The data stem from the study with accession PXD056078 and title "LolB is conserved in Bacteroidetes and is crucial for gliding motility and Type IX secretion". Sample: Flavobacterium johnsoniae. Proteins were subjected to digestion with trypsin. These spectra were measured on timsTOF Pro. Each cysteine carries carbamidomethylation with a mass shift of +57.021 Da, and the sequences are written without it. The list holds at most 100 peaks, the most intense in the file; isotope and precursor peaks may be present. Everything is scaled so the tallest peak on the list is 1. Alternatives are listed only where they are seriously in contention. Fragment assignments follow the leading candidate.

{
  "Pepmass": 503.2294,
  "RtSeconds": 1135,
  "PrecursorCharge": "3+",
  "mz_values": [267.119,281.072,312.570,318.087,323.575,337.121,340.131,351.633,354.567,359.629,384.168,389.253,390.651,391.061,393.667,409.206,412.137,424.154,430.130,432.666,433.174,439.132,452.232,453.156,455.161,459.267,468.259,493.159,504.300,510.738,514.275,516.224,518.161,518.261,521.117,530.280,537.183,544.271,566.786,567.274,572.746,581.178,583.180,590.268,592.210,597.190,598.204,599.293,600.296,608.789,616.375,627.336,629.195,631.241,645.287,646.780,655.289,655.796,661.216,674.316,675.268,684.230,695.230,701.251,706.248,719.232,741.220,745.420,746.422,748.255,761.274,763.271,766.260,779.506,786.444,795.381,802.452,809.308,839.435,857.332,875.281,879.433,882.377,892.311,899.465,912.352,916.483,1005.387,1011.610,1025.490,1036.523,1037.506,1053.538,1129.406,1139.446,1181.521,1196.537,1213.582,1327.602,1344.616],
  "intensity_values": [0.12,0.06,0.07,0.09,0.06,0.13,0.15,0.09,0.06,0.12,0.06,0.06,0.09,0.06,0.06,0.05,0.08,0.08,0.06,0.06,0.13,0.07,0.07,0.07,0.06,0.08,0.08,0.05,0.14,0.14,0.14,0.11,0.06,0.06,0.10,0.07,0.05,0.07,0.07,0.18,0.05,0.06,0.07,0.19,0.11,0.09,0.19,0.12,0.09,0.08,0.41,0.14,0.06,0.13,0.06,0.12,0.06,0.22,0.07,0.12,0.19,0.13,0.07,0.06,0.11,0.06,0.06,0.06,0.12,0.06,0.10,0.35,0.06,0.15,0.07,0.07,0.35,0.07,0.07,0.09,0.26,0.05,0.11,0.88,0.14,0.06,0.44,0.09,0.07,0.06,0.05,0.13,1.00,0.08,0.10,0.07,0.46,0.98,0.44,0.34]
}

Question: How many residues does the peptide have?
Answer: 12 residues long.

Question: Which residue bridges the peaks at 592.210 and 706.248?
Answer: Gap of 114.038 observed, consistent with residue mass 114.043 for asparagine (N).

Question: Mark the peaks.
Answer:
- 389.253: y3 +TLR
- 616.375: y5 +IN
- 745.420: y6 +E
- 802.452: y7 +G
- 916.483: y8 +N
- 1053.538: y9 +H
- 1213.582: y10 +C
- 1344.616: y11 +M
- 592.210: b4
- 706.248: b5 +N
- 763.271: b6 +G
- 892.311: b7 +E
- 1005.387: b8 +I
- 899.465: y8-NH3
- 1036.523: y9-NH3
- 518.261: y9-H2O²⁺
- 1196.537: y10-NH3
- 1327.602: y11-NH3
- 875.281: b7-NH3
- 267.119: a2

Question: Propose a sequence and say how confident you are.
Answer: YMCHNGEINTLR
Match probability: 99%
Other contenders: none

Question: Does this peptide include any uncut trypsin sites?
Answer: No, none.

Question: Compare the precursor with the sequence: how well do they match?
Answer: -2.9 ppm, based on a calculated m/z of 503.2309.

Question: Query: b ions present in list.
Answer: b4, b5, b6, b7 and b8.